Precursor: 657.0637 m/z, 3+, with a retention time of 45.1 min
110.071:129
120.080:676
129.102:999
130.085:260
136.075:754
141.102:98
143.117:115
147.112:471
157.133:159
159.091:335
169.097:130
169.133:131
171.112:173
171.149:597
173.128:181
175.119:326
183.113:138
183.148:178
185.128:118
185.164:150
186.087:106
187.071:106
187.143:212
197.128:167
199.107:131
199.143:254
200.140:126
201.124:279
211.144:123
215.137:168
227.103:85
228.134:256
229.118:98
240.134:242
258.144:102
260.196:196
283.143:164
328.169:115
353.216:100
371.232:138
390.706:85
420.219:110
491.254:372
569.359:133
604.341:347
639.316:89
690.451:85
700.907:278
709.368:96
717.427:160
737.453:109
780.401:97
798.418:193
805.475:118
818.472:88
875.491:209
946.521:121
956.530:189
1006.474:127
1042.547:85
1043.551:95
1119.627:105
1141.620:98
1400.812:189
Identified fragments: y1 +K = 147.112, y2 +L = 260.196, y3^2 +I = 187.143, y6 +IGF = 690.451, y7 +D = 805.475, y10 +ADK = 1119.627, y13 +PAI = 1400.812, y13^2 = 700.907, b2 +VV = 199.143, b5 +EKL = 569.359, b7 +PA = 737.453, y1-H2O = 129.102, y1-NH3 = 130.085, a2 = 171.149, int(PAIA) = 353.216, imm F = 120.080
Candidate: VVEKLPAIADKDIGFILK
Conf.: 0.99
Formula: C93H157N21O25
Calculated mass: 1968.1659 Da
Backbone bonds with an ion: 9 of 17
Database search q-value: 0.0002
Further peaks fit a co-eluting peptide: MPVIGGATALNAGTLIATGSR, 3+, precursor 657.69. Ions: y1 = 175.119, b3 = 328.169, y4 = 420.219, y5 = 491.254, y6 = 604.341, y7 = 717.427, b9 = 798.418, y8 = 818.472, y9 = 875.491, y10 = 946.521

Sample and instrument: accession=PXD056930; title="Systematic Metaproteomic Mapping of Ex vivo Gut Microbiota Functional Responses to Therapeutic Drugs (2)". Sample conditions: organism: human gut metagenome; material: feces (ex vivo cultured gut microbiota). Protein cleavage by trypsin. The mass spectrometer used was Orbitrap Exploris 480, with HCD as the fragmentation method.